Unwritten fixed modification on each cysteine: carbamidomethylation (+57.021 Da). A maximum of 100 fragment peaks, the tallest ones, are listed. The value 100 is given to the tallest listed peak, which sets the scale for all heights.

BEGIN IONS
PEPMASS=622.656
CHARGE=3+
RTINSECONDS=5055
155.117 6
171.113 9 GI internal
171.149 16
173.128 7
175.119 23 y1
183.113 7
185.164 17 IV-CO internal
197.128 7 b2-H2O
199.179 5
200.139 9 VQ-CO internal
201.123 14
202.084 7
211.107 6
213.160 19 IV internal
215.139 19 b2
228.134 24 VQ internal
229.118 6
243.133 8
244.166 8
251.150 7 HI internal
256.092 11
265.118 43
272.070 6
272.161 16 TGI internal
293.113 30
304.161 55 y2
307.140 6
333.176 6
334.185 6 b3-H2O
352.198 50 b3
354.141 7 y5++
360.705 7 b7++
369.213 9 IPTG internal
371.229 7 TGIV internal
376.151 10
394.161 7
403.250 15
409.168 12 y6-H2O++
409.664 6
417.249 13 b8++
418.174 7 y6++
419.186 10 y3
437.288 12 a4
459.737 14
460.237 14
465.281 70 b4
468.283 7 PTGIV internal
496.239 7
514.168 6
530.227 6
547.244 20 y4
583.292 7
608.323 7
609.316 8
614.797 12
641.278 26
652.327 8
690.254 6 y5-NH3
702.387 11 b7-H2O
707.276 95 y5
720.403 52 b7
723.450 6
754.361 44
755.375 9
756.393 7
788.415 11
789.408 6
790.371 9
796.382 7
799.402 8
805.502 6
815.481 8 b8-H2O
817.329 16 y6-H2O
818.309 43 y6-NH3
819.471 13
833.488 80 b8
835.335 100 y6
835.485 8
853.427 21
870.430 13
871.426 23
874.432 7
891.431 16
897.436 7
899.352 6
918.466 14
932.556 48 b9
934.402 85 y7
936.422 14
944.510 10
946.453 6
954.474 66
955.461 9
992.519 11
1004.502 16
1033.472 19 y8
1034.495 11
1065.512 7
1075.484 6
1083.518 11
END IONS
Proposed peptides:
- ITHIPTGIVVQCQDER	99%
Modifications: only the fixed ones; Molecular formula: C79H132N24O26S; Monoisotopic mass: 1864.9465 Da; Intensity explained: 57%; Protein match: Peptide chain release factor 1 (prfA, O67032); Residues: 248-263

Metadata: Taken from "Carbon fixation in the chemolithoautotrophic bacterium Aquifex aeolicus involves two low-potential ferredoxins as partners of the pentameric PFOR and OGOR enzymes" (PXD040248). Source species: Aquifex aeolicus. Recorded for this sample: strain: VF5; material: cells; medium: SME mineral medium with thiosulfate under H2/CO2; time: late exponential phase; extract: total protein extract (5% SDS), S-Trap digestion. The protein sample was treated with trypsin for digestion. Fragmentation: HCD; instrument: Q Exactive.